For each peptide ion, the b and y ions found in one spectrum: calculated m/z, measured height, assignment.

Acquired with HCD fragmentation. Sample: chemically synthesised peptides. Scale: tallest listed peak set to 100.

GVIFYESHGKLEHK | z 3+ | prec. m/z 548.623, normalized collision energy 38
147.113	54	y1
157.097	87	b2
270.181	45	b3
284.172	96	y2
413.214	20	y3
417.250	1	b4
424.741	37	y7 2+
468.257	58	y8 2+
526.298	34	y4
532.778	34	y9 2+
614.309	100	y10 2+
616.327	6	b11 2+
654.393	15	y5
680.848	4	b12 2+
687.844	96	y11 2+
711.415	87	y6
744.386	20	y12 2+
848.474	37	y7
935.506	54	y8
1064.548	32	y9
1227.612	17	y10
1374.680	1	y11

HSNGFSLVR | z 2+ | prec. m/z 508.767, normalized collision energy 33
175.119	27	y1
225.098	34	b2
274.187	5	y2
339.141	2	b3
387.271	1	y3
474.303	6	y4
621.372	3	y5
630.263	2	b6
678.393	18	y6
743.347	4	b7
792.436	51	y7
879.468	100	y8

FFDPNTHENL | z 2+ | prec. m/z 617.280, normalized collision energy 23
132.102	2	y1
246.145	3	y2
295.144	37	b2
410.171	47	b3
412.698	9	y7 2+
470.212	9	y8 2+
507.224	1	b4
512.246	3	y4
543.746	5	y9 2+
551.733	9	b9 2+
613.294	4	y5
722.314	2	b6
727.337	3	y6
824.390	81	y7
859.373	1	b7
939.417	100	y8
988.416	3	b8
1086.485	12	y9
1102.459	3	b9

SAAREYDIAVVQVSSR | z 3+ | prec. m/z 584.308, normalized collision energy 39
159.076	4	b2
175.119	14	y1
230.114	1	b3
262.151	6	y2
288.659	1	y5 2+
349.183	25	y3
386.215	2	b4
397.177	5	b7 2+
448.251	37	y4
453.719	2	b8 2+
489.238	2	b9 2+
515.257	2	b5
576.310	55	y5
675.378	53	y6
678.321	3	b6
774.447	24	y7
793.348	100	b7
845.484	12	y8
906.432	27	b8
977.469	50	b9
1076.537	16	b10
1175.605	2	b11

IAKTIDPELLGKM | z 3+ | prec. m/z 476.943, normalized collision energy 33
150.058	18	y1
185.128	24	b2
224.633	4	y4 2+
278.153	39	y2
281.175	7	y5 2+
313.223	11	b3
321.695	14	b6 2+
335.175	100	y3
370.221	16	b7 2+
394.223	40	y7 2+
414.271	19	b4
434.742	8	b8 2+
448.259	86	y4
491.284	1	b9 2+
527.355	14	b5
561.343	65	y5
622.850	6	y11 2+
642.382	65	b6
658.368	6	y12 2+
690.385	13	y6
739.435	5	b7
787.438	26	y7
868.477	38	b8
902.465	4	y8
981.562	8	b9
1015.549	3	y9
1116.597	6	y10